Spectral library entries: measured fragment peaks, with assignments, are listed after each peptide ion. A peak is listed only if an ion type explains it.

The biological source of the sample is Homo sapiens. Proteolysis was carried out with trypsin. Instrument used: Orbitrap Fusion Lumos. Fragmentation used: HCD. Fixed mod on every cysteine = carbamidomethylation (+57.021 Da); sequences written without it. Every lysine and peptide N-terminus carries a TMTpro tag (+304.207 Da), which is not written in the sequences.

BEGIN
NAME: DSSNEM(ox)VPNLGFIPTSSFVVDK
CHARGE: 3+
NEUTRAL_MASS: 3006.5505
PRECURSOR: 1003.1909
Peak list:
120.081 0.07 = imm. F
171.113 0.04 = LG internal
184.108 0.06 = PN-CO internal
212.102 0.23 = PN internal
305.214 0.09 = whole tag
318.181 0.04 = LGF internal
325.186 0.18 = PNL internal
373.171 0.04 = PTSS internal
382.208 0.17 = PNLG internal
420.241 0.09 = b1
451.319 0.53 = y1
520.239 0.04 = PTSSF internal
529.276 0.12 = PNLGF internal
566.346 0.39 = y2
594.304 0.07 = b3
619.308 0.07 = PTSSFV internal
642.361 0.12 = y9^2
665.414 0.42 = y3
708.347 0.10 = b4
764.482 0.23 = y4
837.389 0.18 = b5
911.551 0.10 = y5
920.426 0.13 = b6-CH4SO
984.424 0.42 = b6
998.581 0.09 = y6
1019.494 0.19 = b7-CH4SO
1055.498 0.10 = a7
1065.484 0.06 = b7-H2O
1083.493 1.00 = b7
1085.611 0.08 = y7
1265.705 0.04 = y9-H2O
1283.714 0.57 = y9
1294.582 0.04 = b9
1396.798 0.04 = y10
1397.797 0.04 = y10 iso1
1407.668 0.04 = b10
1600.886 0.04 = y12
1611.751 0.05 = b12
1612.761 0.05 = b12 iso1
END
P(correct): 99%

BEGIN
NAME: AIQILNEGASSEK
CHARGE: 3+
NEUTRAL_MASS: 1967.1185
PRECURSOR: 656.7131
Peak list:
305.214 0.22 = whole tag
376.251 0.09 = b1
451.319 1.00 = y1
489.335 0.09 = b2
580.361 0.21 = y2
617.394 0.42 = b3
667.394 0.21 = y3
730.478 0.33 = b4
754.426 0.23 = y4
843.561 0.17 = b5
882.484 0.09 = y6
END
P(correct): 99%

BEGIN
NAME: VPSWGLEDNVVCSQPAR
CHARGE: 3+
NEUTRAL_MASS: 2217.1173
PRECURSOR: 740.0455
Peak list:
159.091 0.10 = imm. W
175.118 0.12 = y1
305.214 0.12 = whole tag
326.182 0.08 = y3-NH3
343.208 0.35 = y3
359.119 0.06 = EDN internal
376.287 0.10 = a1
404.282 0.86 = b1
471.267 0.05 = y4
558.298 0.21 = y5
570.356 0.06 = b3-H2O
588.367 0.22 = b3
670.319 0.05 = PSWGLE internal
718.329 0.59 = y6
746.451 0.06 = a4
774.446 0.18 = b4
817.397 1.00 = y7
831.467 0.63 = b5
916.465 0.16 = y8
944.551 0.21 = b6
1030.508 0.17 = y9
1073.592 0.07 = b7
1128.509 0.07 = y10-NH3
1145.535 0.27 = y10
1188.619 0.09 = b8
1257.552 0.07 = y11-NH3
1274.575 0.15 = y11
1302.664 0.07 = b9
1401.729 0.05 = b10
END
P(correct): 99%

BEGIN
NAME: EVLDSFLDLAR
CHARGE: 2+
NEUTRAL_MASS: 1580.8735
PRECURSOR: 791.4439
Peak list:
120.081 0.10 = imm. F
175.119 0.25 = y1
229.129 0.06 = y2-NH3
246.156 0.03 = y2
305.214 0.06 = whole tag
342.214 0.03 = y3-NH3
359.240 0.75 = y3
376.186 0.03 = FLD internal
406.262 0.06 = a1
434.257 0.34 = b1
457.240 0.04 = y4-NH3
474.267 0.06 = y4
489.267 0.05 = FLDL internal
505.330 0.03 = a2
533.325 0.18 = b2
587.350 0.04 = y5
646.409 0.11 = b3
734.419 0.04 = y6
761.436 0.37 = b4
782.439 0.14 = precursor-H2O^2
821.451 1.00 = y7
830.457 0.08 = b5-H2O
848.468 0.16 = b5
936.478 0.14 = y8
967.540 0.03 = a6
977.524 0.04 = b6-H2O
995.536 0.14 = b6
1049.561 0.16 = y9
1108.620 0.08 = b7
1148.629 0.30 = y10
1223.647 0.43 = b8
1336.729 0.07 = b9
END
P(correct): 99%

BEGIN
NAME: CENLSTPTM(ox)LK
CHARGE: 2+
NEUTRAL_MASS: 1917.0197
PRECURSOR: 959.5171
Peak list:
305.214 0.52 = whole tag
451.319 1.00 = y1
465.246 0.22 = b1
564.403 0.39 = y2
594.287 0.31 = b2
708.329 0.45 = b3
793.418 0.19 = a4
821.414 0.51 = b4
845.540 0.60 = y5-CH4SO
880.447 0.15 = a5
908.443 0.38 = b5
909.448 0.43 = b5 iso1
909.536 0.47 = y5
946.584 0.24 = y6-CH4SO
951.009 0.32 = precursor-NH3^2
991.480 0.23 = b6-H2O
1009.492 0.60 = b6
1033.616 0.25 = y7-CH4SO
END
P(correct): 99%